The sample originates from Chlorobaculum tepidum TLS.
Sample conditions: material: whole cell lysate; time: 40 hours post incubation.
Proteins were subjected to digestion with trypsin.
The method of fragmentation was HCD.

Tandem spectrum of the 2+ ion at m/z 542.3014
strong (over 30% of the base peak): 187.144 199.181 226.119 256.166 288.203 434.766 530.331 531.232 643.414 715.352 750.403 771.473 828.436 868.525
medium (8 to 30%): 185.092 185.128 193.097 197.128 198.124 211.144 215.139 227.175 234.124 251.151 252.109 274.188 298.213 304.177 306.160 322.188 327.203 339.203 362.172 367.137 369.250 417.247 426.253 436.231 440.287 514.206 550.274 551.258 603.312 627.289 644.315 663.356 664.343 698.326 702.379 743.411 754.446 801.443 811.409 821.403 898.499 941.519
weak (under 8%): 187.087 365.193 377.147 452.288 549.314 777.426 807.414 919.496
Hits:
1. AALIAIHNNF [very strong]
Molecular formula: C50H78N14O13; Precursor error: +0.9 ppm; Cleavages seen: 5 of 9; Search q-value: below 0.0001; From protein: Holliday junction branch migration complex subunit RuvA (ruvA, Q8KFR0); Protein's organism: Chlorobaculum tepidum; Residues the ladder does not order: H7-F10
Fragment matches: b3+ 256.166; y4+ 531.232; y6+ 715.352; y7+ 828.436; internal AIH 322.188; y6-NH3+ 698.326; y5+ 644.315; y4-NH3+ 514.206; internal AIHN 436.231; y8+ 941.519; y7-NH3+ 811.409; y5-NH3+ 627.289; internal ALI 298.213; b4+ 369.250; b5+ 440.287; internal IHN 365.193; y3-NH3+ 377.147
Apparently also in the isolation window: ITPQIIELR/2 at m/z 541.83, with b2+ 215.139; y2+ 288.203; y3+ 417.247; y4+ 530.331; y5+ 643.414; y6+ 771.473; y7+ 868.525